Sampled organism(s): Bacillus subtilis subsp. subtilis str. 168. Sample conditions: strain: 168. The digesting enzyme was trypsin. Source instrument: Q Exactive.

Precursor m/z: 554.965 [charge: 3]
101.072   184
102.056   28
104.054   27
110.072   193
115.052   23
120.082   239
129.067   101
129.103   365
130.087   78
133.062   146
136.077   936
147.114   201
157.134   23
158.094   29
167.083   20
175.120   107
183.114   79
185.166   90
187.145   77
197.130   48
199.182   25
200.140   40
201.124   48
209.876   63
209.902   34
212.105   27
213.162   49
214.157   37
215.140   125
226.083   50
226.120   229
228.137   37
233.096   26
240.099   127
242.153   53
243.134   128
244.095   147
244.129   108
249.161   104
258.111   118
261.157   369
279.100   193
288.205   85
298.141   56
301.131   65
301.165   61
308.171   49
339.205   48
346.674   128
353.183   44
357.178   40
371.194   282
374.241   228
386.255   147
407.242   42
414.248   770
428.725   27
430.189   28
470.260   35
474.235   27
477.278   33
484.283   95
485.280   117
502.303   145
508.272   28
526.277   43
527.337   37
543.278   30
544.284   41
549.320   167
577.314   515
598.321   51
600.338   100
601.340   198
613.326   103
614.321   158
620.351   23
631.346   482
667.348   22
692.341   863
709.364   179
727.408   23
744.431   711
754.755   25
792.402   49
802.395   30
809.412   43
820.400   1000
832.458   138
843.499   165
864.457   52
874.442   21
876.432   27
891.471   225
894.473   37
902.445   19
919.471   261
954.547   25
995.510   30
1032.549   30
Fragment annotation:
820.400 → b7
136.077 → imm. Y
692.341 → b6
414.248 → b4
744.431 → y6
577.314 → b5
631.346 → y5
261.157 → y2
129.103 → y1-18
371.194 → internal IEQ
919.471 → b8
374.241 → y3
891.471 → a8
147.114 → y1
279.100 → internal YD
101.072 → imm. Q
549.320 → a5
843.499 → y7
614.321 → y5-17
386.255 → a4
244.095 → internal DQ
502.303 → y4
346.674 → b6^2+
243.134 → internal IE
240.099 → internal EQ-18
215.140 → internal IE-28
258.111 → internal EQ
485.280 → y4-17
244.129 → y2-17
484.283 → internal IEQL
185.166 → internal VI-28
130.087 → y1-17
301.165 → b3
242.153 → internal QL
213.162 → internal VI
792.402 → a7
353.183 → internal IEQ-18
200.140 → internal QV-28
228.137 → internal QV
214.157 → internal QL-28
477.278 → y8-18^2+
1032.549 → b9
802.395 → b7-18
102.056 → imm. E
508.272 → b9-17^2+
727.408 → y6-17
902.445 → b8-17
Ranking:
  RSGLYDQVIEQLNK (high)
Molecular formula: C72H119N21O24 | Theoretical neutral mass: 1661.8737 Da | Protein: Probable NADH-dependent butanol dehydrogenase 1 (yugJ, O05239) | Residues whose order the peaks leave open: R1-G3